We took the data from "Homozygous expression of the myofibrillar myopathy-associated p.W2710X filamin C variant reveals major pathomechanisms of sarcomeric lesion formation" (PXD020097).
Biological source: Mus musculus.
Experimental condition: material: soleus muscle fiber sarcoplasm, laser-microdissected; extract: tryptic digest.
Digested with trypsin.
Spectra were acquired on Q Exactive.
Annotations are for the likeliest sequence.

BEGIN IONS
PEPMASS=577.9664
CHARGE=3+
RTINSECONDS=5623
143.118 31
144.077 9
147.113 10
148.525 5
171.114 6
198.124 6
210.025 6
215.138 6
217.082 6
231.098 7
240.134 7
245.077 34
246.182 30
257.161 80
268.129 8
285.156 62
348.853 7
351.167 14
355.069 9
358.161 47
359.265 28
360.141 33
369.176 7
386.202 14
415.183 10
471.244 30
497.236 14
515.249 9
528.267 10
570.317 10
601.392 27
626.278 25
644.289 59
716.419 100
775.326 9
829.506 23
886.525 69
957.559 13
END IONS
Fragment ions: 716.419: y6, 257.161: a2, 886.525: y8, 285.156: b2, 644.289: b5, 358.161: internal LDE, 245.077: internal DE, 360.141: internal TEE, 143.118: internal GL-CO, 246.182: y2, 471.244: internal LDEI, 359.265: y3, 601.392: y5, 626.278: b5-H2O, 829.506: y7, 497.236: b4-H2O, 386.202: b3, 957.559: y9, 415.183: internal GLDE, 147.113: y1, 144.077: a1, 775.326: b6, 515.249: b4, 268.129: b2-NH3, 369.176: b3-NH3, 231.098: internal TE, 217.082: internal DE-CO, 171.114: internal GL, 215.138: internal LT
Assignment: (+57.02)-NLTEEMAGLDEIIVK
How sure: likely
Neutral mass: 1730.877 Da